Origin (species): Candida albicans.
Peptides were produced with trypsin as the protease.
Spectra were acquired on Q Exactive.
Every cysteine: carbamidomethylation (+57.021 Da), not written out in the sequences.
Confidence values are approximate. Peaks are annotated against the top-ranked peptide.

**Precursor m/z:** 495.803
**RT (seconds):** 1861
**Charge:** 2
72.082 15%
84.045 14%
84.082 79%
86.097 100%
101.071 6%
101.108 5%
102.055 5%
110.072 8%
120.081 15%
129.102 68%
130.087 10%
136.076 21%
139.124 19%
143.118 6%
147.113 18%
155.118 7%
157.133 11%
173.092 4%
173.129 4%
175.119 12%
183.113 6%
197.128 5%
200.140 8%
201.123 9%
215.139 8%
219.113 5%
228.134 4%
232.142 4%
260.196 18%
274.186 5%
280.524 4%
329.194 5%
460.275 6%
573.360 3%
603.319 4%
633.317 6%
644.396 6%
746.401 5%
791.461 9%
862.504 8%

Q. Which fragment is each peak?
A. 147.113 [y1 +K] | 260.196 [y2 +I] | 460.275 [y4 +AE] | 573.360 [y5 +I] | 644.396 [y6 +A] | 791.461 [y7 +F] | 862.504 [y8 +A] | 200.140 [b2 +KA] | 129.102 [y1-H2O] | 130.087 [y1-NH3] | 183.113 [b2-NH3] | 329.194 [b3-H2O] | 101.108 [a1] | 84.045 [E-H2O immonium] | 84.082 [K-NH3 immonium] | 86.097 [L/I immonium] | 102.055 [E immonium] | 120.081 [F immonium]

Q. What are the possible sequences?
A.
* KAFAIAEIK (confidence 99%)

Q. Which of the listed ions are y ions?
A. y1, y2, y4, y5, y6, y7 and y8.

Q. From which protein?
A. Mitochondrial 37S ribosomal protein MRPS17 (CAALFM_C400660WA, Q59SJ6), residues 70 to 78.

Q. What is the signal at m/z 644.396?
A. The peak at m/z 644.396 belongs to y6, i.e. the last 6 residues (AIAEIK), charge 1+.